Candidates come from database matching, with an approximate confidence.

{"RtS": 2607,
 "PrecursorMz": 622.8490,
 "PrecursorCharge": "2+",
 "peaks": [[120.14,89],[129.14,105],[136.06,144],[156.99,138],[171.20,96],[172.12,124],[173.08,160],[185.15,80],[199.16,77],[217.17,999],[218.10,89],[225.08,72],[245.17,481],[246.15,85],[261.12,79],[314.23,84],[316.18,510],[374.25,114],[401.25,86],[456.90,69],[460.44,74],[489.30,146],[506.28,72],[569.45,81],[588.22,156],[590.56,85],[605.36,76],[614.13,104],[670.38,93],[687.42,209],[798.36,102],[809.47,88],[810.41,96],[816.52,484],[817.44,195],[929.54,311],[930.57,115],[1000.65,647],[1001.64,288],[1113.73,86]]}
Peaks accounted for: y2 = 261.12 | y3 = 374.25 | y4 = 489.30 | y5 = 588.22 | y6 = 687.42 | y7 = 816.52 | y8 = 929.54 | y9 = 1000.65 | y10 = 1113.73 | b2 = 245.17 | b3 = 316.18 | y1-H2O = 129.14 | y6-NH3 = 670.38 | y7-H2O = 798.36 | a2 = 217.17 | a4 = 401.25 | parent-H2O(2+) = 614.13 | y7 isotope = 817.44 | y8 isotope = 930.57 | y9 isotope = 1001.64
Assignment: MLAIEVVN[Deamidated]LNK (high, 98%)
Mods: deamidation on N8; Formula: C55H97N13O17S; Calculated monoisotopic mass: 1243.6846 Da; Precursor mass error: -0.9 ppm; Explained intensity: 74%; Cleavages seen: 9 of 10; From protein: ABC transporter related (Ccel_3262, B8I0Z5); Protein positions: 1-11; Organism: Ruminiclostridium cellulolyticum; Order taken from the database: N10-K11

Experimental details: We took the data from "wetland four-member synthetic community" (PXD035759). Sample conditions: organism: Ruminiclostridium cellulolyticum + Desulfovibrio vulgaris + Methanospirillum hungatei + Methanosaeta concilii; strain: H10 + Hildenborough + JF-1 + GP6; material: cells (quad-culture cell pellet); medium: modified VM medium with 10 g/L cellulose. The protease here was trypsin. MS/MS on LTQ Orbitrap Elite, fragmentation by HCD. MS2 resolution: low (0.5 m/z tolerance).